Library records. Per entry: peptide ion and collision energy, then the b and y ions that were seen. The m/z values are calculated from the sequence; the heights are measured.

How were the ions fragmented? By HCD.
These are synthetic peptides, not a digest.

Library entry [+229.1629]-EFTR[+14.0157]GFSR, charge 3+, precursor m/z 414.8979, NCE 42
175.119: 54 <y1>
205.113: 1 <y3²⁺>
262.151: 24 <y2>
318.682: 5 <y5²⁺>
359.213: 100 <b1>
369.206: 6 <y6²⁺>
389.226: 5 <b4²⁺>
409.219: 12 <y3>
417.737: 3 <b5²⁺>
442.741: 19 <y7²⁺>
466.241: 61 <y4>
491.271: 1 <b6²⁺>
506.281: 37 <b2>
534.787: 2 <b7²⁺>
607.329: 8 <b3>

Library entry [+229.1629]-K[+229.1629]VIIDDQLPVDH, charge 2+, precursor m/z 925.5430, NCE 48
156.077: 100 <y1>
271.104: 52 <y2>
370.172: 6 <y3>
467.225: 7 <y4>
571.863: 26 <b6²⁺>
587.428: 64 <b1>
635.892: 1 <b7²⁺>
686.497: 22 <b2>
799.581: 11 <b3>
912.665: 4 <b4>
1027.692: 6 <b5>
1142.719: 9 <b6>
1270.777: 1 <b7>

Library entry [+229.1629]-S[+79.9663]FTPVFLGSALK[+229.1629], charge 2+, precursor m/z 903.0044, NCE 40
376.276: 100 <y1>
397.169: 33 <b1>
489.360: 44 <y2>
544.237: 2 <b2>
560.397: 32 <y3>
580.866: 2 <y9²⁺>
645.285: 4 <b3>
647.429: 22 <y4>
704.450: 71 <y5>
817.534: 35 <y6>
964.603: 40 <y7>
988.474: 5 <b6>
1063.671: 6 <y8>
1160.724: 50 <y9>
1261.772: 7 <y10>
1408.840: 3 <y11>

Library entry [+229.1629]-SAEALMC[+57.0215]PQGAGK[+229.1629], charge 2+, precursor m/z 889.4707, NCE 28
317.202: 21 <b1>
376.276: 100 <y1>
388.239: 18 <b2>
433.297: 30 <y2>
504.334: 20 <y3>
517.282: 53 <b3>
561.356: 33 <y4>
588.319: 65 <b4>
701.403: 79 <b5>
786.467: 99 <y6>
832.444: 48 <b6>
946.498: 42 <y7>
992.474: 35 <b7>
1077.538: 27 <y8>
1190.622: 16 <y9>
1261.659: 9 <y10>
1345.644: 9 <b11>
1402.666: 10 <b12>

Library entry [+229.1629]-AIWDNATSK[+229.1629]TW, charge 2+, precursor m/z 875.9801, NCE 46
301.207: 100 <b1>
306.145: 1 <y2>
414.291: 35 <b2>
600.371: 6 <b3>
663.403: 4 <y3>
715.398: 28 <b4>
750.435: 5 <y4>
829.441: 12 <b5>
851.482: 3 <y5>
900.478: 4 <b6>
922.520: 2 <y6>
1001.525: 1 <b7>
1036.562: 1 <y7>

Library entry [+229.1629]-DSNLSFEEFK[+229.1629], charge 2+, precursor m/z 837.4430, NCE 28
345.197: 96 <b1>
376.276: 85 <y1>
432.229: 26 <b2>
523.344: 100 <y2>
546.272: 67 <b3>
652.387: 71 <y3>
659.356: 65 <b4>
746.388: 62 <b5>
781.429: 50 <y4>
893.457: 52 <b6>
928.498: 57 <y5>
1015.530: 67 <y6>
1022.499: 52 <b7>
1128.614: 30 <y7>
1151.542: 51 <b8>
1242.657: 21 <y8>
1298.610: 25 <b9>
1329.689: 47 <y9>